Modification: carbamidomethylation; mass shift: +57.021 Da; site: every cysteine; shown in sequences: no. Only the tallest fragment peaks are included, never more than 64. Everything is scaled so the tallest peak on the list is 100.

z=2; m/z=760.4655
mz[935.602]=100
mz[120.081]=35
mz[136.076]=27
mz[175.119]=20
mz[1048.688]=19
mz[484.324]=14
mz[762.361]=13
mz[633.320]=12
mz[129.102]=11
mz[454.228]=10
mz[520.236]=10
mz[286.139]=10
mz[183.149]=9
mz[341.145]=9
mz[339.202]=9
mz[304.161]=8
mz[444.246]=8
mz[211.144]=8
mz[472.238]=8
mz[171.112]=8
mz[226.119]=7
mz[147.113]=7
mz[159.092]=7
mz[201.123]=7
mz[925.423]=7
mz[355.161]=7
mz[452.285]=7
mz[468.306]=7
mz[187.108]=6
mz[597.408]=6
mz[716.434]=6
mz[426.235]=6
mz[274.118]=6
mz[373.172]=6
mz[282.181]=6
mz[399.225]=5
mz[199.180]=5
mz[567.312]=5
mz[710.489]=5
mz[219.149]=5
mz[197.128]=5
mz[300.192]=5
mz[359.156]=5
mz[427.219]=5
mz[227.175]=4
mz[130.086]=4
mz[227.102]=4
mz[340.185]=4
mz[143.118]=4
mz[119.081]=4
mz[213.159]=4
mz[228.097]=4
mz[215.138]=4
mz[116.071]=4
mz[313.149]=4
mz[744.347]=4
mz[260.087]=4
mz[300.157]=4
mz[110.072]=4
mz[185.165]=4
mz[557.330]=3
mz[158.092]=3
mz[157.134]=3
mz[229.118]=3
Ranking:
* LGDSVLPQIIPVLR: very high
Theoretical neutral mass: 1518.9134 Da
Bond coverage: 9 of 13
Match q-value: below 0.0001
Protein: Stalled ribosome sensor GCN1-like HEAT repeats region domain-containing protein (PTTT1_LOCUS16449, A0A8J9T3B6)
Residues: 312-325
Protein's organism: Phaeodactylum tricornutum
Residues the ladder does not order: L1-G2, P7-Q8, P11-L13
Marked peaks:
* 143.118 = a2
* 158.092 = y1-NH3
* 171.112 = b2
* 175.119 = y1
* 183.149 = internal LP-CO
* 185.165 = internal VL-CO
* 187.108 = internal SV
* 197.128 = internal PV
* 199.180 = internal II-CO
* 211.144 = internal LP
* 213.159 = internal VL
* 226.119 = internal PQ
* 227.175 = internal II
* 260.087 = internal GDS
* 282.181 = internal SVL-H2O
* 286.139 = b3
* 300.192 = internal SVL
* 339.202 = internal LPQ
* 355.161 = b4-H2O
* 359.156 = internal GDSV
* 373.172 = b4
* 444.246 = a5
* 452.285 = internal LPQI
* 454.228 = b5-H2O
* 468.306 = y8^2
* 472.238 = b5
* 484.324 = y4
* 567.312 = b6-H2O
* 597.408 = y5
* 710.489 = y6
* 935.602 = y8
* 1048.688 = y9

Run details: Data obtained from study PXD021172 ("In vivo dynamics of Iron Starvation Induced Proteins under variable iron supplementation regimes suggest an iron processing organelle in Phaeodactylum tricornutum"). Organism of origin: Phaeodactylum tricornutum. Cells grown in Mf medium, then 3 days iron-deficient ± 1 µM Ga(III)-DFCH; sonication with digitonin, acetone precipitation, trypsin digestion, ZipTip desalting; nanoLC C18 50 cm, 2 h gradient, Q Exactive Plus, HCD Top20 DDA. Conditions of this sample: material: cells. Protease: trypsin. Note that the instrument was Q Exactive Plus.